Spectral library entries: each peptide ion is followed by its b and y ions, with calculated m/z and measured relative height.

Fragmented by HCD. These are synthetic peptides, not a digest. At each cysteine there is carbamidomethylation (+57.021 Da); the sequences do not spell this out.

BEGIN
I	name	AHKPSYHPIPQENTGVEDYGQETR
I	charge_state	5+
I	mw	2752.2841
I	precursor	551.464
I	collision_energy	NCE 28
# Peak m/z, intensity, Annotation
175.119, 189, y1
209.103, 432, b2
267.138, 54, y4^2
276.167, 324, y2
337.198, 162, b3
377.180, 81, y6^2
405.209, 891, y3
411.206, 108, b7^2
459.733, 81, b8^2
516.275, 594, b9^2
533.268, 513, y4
534.267, 378, b14^3
548.749, 81, y9^2
564.801, 81, b10^2
590.289, 999, y5
628.830, 216, b11^2
684.346, 135, b6
693.352, 351, b12^2
750.373, 297, b13^2
753.353, 270, y6
821.405, 216, b7
829.408, 351, b15^2
860.398, 81, b23^3
868.380, 243, y7
878.942, 135, b16^2
997.422, 216, y8
1000.977, 81, b18^2
1031.542, 216, b9
END

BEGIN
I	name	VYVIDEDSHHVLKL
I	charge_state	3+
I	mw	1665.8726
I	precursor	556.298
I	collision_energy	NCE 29
# Peak m/z, intensity, Annotation
132.102, 31, y1
260.197, 359, y2
263.139, 999, b2
362.207, 140, b3
373.281, 125, y3
417.253, 31, y7^2
472.349, 47, y4
474.767, 16, y8^2
539.288, 94, y9^2
596.801, 421, y10^2
609.408, 94, y5
653.344, 640, y11^2
702.878, 765, y12^2
719.361, 16, b6
746.467, 31, y6
784.409, 203, y13^2
833.499, 47, y7
948.526, 47, y8
1077.569, 47, y9
1192.596, 172, y10
1305.680, 47, y11
END

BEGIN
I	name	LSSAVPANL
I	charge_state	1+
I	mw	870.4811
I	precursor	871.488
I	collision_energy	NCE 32
# Peak m/z, intensity, Annotation
201.123, 30, b2
246.145, 270, y2
288.155, 20, b3
317.182, 120, y3
359.193, 130, b4
414.235, 999, y4
458.261, 70, b5
513.303, 50, y5
END

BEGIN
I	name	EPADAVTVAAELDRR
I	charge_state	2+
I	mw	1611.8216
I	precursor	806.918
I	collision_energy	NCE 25
# Peak m/z, intensity, Annotation
175.119, 80, y1
331.220, 509, y2
484.204, 20, b5
515.786, 20, y9^2
559.331, 30, y4
583.272, 50, b6
600.838, 689, y11^2
658.352, 40, y12^2
684.320, 10, b7
693.870, 100, y13^2
742.397, 999, y14^2
759.411, 20, y6
783.388, 50, b8
830.448, 30, y7
925.463, 20, b10
929.516, 10, y8
1030.564, 30, y9
1054.505, 20, b11
1129.632, 10, y10
1282.616, 110, b13
1438.717, 20, b14
END

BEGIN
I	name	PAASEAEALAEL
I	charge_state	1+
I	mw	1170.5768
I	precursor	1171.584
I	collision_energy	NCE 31
# Peak m/z, intensity, Annotation
169.097, 180, b2
240.134, 579, b3
327.166, 420, b4
456.209, 529, b5
527.246, 500, b6
656.289, 569, b7
727.326, 999, b8
840.410, 250, b9
911.447, 80, b10
END

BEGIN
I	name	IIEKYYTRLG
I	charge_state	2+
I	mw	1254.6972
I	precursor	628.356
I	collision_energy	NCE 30
# Peak m/z, intensity, Annotation
189.123, 20, y2
227.175, 480, b2
345.224, 20, y3
356.218, 130, b3
446.272, 140, y4
450.751, 290, y7^2
484.313, 40, b4
515.272, 440, y8^2
534.298, 130, b8^2
571.814, 430, y9^2
590.840, 60, b9^2
609.336, 480, y5
647.376, 100, b5
772.399, 999, y6
810.440, 20, b6
900.494, 460, y7
1029.536, 839, y8
1142.620, 70, y9
END

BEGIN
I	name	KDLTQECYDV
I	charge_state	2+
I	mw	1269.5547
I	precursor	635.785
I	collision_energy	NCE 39
# Peak m/z, intensity, Annotation
118.086, 929, y1
233.113, 999, y2
244.129, 599, b2
293.663, 30, b5^2
357.213, 609, b3
396.177, 50, y3
438.200, 50, b7^2
458.261, 330, b4
556.207, 30, y4
586.320, 370, b5
715.362, 420, b6
875.393, 180, b7
1038.456, 30, b8
1153.483, 70, b9
END

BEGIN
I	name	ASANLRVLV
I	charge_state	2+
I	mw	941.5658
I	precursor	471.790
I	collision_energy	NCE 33
# Peak m/z, intensity, Annotation
118.086, 190, y1
159.076, 370, b2
231.170, 110, y2
307.174, 70, b6^2
344.156, 40, b4
356.709, 20, b7^2
457.241, 20, b5
486.340, 250, y4
599.424, 370, y5
613.342, 290, b6
712.410, 280, b7
713.467, 849, y6
784.504, 999, y7
825.494, 120, b8
871.536, 340, y8
END

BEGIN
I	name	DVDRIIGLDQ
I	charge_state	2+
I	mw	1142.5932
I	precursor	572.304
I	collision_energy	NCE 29
# Peak m/z, intensity, Annotation
147.076, 619, y1
215.103, 80, b2
262.103, 999, y2
375.187, 30, y3
385.214, 30, b7^2
432.209, 110, y4
441.756, 10, b8^2
486.231, 90, b4
545.293, 40, y5
599.315, 130, b5
712.399, 390, b6
769.420, 180, b7
882.504, 410, b8
929.505, 70, y8
997.531, 380, b9
END

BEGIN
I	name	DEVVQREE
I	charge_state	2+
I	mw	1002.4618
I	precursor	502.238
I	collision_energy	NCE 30
# Peak m/z, intensity, Annotation
148.060, 30, y1
245.077, 999, b2
330.669, 40, y5^2
344.145, 290, b3
380.203, 30, y6^2
433.204, 140, y3
443.214, 20, b4
561.263, 589, y4
660.331, 969, y5
727.373, 20, b6
759.400, 509, y6
856.416, 20, b7
END

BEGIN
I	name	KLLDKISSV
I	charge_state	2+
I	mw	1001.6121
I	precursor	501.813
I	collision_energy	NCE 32
# Peak m/z, intensity, Annotation
118.086, 182, y1
205.118, 454, y2
242.186, 227, b2
292.150, 136, y3
355.270, 136, b3
399.758, 68, b7^2
405.234, 45, y4
443.274, 91, b8^2
470.297, 931, b4
533.329, 182, y5
598.392, 159, b5
648.356, 363, y6
711.476, 204, b6
761.440, 999, y7
798.508, 159, b7
874.524, 522, y8
885.540, 91, b8
END

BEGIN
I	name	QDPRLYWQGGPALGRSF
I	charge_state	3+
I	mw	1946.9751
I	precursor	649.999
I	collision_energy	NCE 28
# Peak m/z, intensity, Annotation
166.086, 240, y1
244.093, 160, b2
253.118, 30, y2
374.211, 709, y7^2
387.201, 10, b6^2
402.722, 90, y8^2
409.219, 20, y3
431.233, 30, y9^2
466.241, 569, y4
480.240, 100, b7^2
495.262, 40, y10^2
497.247, 20, b4
544.270, 140, b8^2
572.780, 70, b9^2
579.325, 360, y5
588.301, 30, y11^2
601.291, 90, b10^2
610.331, 40, b5
650.362, 999, y6
685.336, 30, b12^2
747.415, 619, y7
773.394, 160, b6
804.436, 210, y8
848.439, 20, b15^2
852.952, 639, y15^2
861.458, 829, y9
910.466, 30, y16^2
959.473, 210, b7
989.516, 110, y10
1087.532, 50, b8
1144.553, 40, b9
1201.575, 100, b10
END

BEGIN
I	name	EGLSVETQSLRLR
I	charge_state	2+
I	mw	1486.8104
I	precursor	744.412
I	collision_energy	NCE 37
# Peak m/z, intensity, Annotation
175.119, 999, y1
187.071, 500, b2
288.203, 714, y2
300.155, 285, b3
387.187, 214, b4
437.267, 571, y7^2
551.322, 214, y9^2
594.838, 357, y10^2
644.420, 71, y5
679.891, 928, y12^2
772.479, 143, y6
873.526, 285, y7
1002.569, 285, y8
1188.670, 71, y10
1200.622, 214, b11
END

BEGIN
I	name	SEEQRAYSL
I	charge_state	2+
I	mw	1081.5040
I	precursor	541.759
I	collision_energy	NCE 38
# Peak m/z, intensity, Annotation
132.102, 619, y1
217.082, 689, b2
219.134, 729, y2
315.646, 90, b5^2
346.124, 60, b3
351.164, 40, b6^2
382.197, 20, y3
453.234, 10, y4
474.183, 30, b4
609.336, 230, y5
630.284, 589, b5
701.321, 440, b6
737.394, 519, y6
864.385, 270, b7
866.437, 999, y7
951.417, 110, b8
995.479, 60, y8
END